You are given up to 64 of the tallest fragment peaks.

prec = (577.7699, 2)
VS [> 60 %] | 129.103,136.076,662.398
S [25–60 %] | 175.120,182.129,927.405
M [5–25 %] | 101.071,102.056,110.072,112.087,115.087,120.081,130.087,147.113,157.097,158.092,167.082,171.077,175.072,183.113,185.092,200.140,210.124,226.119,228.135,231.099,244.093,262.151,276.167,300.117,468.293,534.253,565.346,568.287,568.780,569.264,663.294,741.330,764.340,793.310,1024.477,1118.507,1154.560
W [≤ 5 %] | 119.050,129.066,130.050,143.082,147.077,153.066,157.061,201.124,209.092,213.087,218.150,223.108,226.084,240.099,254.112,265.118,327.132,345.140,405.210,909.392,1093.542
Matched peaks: 175.120 [y1] | 276.167 [y2] | 405.210 [y3] | 534.253 [y4] | 663.294 [y5] | 764.340 [y6] | 927.405 [y7] | 228.135 [b2] | 158.092 [y1-NH3] | 909.392 [y7-H2O] | 210.124 [b2-H2O] | 101.071 [a1] | 200.140 [a2] | 102.056 [immonium E] | 112.087 [immonium R-NH3] | 136.076 [immonium Y]
Call: QVYTEEETR
Reliability: 99%
Competing matches: -
Formula: C48H75N13O20 | Mass error: +0.1 ppm | Intensity explained: 36% | Bonds covered: 7 of 8 | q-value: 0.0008 | Protein: Plectin (PLEC, Q15149) | Location: 3693-3701 | Taxon: Homo sapiens | Specificity: one end was not made by the enzyme

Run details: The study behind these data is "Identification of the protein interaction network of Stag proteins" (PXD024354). Sample species: Homo sapiens. Recorded for this sample: strain: HCT116 RAD21-mAID-mClover OsTIR1; material: chromatin-bound protein immunoprecipitate. Protease: trypsin. Which instrument? Q Exactive. Peaks come from MaxQuant's processed lists, in which most multiply charged fragments are given as 1+.